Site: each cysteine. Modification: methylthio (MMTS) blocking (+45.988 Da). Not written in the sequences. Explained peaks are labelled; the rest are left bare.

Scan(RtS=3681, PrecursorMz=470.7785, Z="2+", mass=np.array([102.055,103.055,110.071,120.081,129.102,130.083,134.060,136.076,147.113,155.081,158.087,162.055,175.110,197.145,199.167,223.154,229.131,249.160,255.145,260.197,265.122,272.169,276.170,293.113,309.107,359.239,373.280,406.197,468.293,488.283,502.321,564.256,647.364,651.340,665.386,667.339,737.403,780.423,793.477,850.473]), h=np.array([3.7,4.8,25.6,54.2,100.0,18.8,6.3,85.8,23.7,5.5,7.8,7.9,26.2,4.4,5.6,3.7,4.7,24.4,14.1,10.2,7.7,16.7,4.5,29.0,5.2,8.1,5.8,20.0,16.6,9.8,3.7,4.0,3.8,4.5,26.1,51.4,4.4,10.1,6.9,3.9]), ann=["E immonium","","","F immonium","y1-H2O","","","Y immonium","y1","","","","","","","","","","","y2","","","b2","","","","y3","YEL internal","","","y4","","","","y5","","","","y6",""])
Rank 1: FKYELIK - 0.99
Modified residues: none
Calculated monoisotopic mass: 939.5430 Da
Precursor mass error: -0.5 ppm
Intensity explained: 51%
Cleavages seen: 6 of 6
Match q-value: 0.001

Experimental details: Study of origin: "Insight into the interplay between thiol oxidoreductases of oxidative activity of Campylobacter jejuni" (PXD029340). Sample organism: Campylobacter jejuni subsp. jejuni 81116. The study characterises the oxidative Dsb disulfide-bond system of Campylobacter jejuni, combining structural and biochemical work on two monomeric DsbA proteins. Comparative proteomics of periplasmic extracts compared wild-type cells with a double mutant lacking DsbA1 and C8J_1298, with three biological replicates each, to identify Dsb substrates. Sample details: strain: 81116; genome: CP000814; material: cells; extract: periplasmic proteins (osmotic shock, TCA precipitation); medium: BHI with 5% fetal bovine serum; time: 16-18 h; setting: microaerobic, 37 °C. The digest was prepared with trypsin. Source instrument: Q Exactive.